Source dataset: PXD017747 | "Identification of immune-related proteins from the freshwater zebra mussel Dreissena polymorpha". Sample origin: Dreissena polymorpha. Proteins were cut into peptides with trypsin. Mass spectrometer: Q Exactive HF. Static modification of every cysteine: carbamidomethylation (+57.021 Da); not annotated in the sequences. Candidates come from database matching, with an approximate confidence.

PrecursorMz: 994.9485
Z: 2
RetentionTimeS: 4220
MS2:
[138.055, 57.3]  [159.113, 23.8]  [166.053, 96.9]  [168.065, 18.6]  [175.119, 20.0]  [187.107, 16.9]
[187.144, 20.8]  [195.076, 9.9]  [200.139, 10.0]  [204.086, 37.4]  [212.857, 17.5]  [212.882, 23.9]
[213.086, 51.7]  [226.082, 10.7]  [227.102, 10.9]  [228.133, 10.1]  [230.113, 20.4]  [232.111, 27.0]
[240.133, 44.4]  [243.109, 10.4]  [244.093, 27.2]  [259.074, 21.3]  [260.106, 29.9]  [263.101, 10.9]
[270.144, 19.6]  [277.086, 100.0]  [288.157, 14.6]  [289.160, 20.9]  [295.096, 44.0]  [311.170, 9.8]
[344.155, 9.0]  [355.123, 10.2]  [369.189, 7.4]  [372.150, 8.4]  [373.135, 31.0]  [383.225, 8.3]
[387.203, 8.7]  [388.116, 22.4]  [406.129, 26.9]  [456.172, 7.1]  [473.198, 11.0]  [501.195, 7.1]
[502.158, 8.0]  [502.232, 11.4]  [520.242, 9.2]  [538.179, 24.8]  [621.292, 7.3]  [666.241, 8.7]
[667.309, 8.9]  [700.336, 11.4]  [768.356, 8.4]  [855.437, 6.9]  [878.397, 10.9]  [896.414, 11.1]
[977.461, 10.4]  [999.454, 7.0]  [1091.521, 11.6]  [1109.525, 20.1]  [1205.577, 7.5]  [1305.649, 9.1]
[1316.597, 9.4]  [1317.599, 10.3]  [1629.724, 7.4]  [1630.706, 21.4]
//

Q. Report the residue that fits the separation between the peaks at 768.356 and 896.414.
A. The observed gap, 128.058, agrees with the residue mass of glutamine (Q), 128.059.

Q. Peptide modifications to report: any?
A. Reportable modification: yes; oxidation on M16.

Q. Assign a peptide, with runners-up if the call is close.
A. EKFDFTQVNLTQNEEM[Oxidation]
Confidence: 0.99
Runners-up: none

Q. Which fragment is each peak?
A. y1 +M[Oxidation] 166.053, y2 +E 295.096, y4 +NE 538.179, y5 +Q 666.241, b4 520.242, b5 +F 667.309, b6 +T 768.356, b7 +Q 896.414, b9 +VN 1109.525, y2-H2O 277.086, y3-H2O 406.129, b2-H2O 240.133, b3-H2O 387.203, b4-H2O 502.232, b7-H2O 878.397, b9-H2O 1091.521, b10-NH3 1205.577, b11-H2O 1305.649, internal TQN 344.155, internal NEE-H2O 355.123, internal QNE 372.150, internal NEE 373.135, internal TQNE 473.198, internal QNEE 501.195
Probable second peptide in the scan: CVVPESPGYTYMSLDGGR, charge 2, m/z 994.45; its peaks: y1 175.119, b2 260.106, y3 289.160, y9 999.454, y12 1316.597, y15 1629.724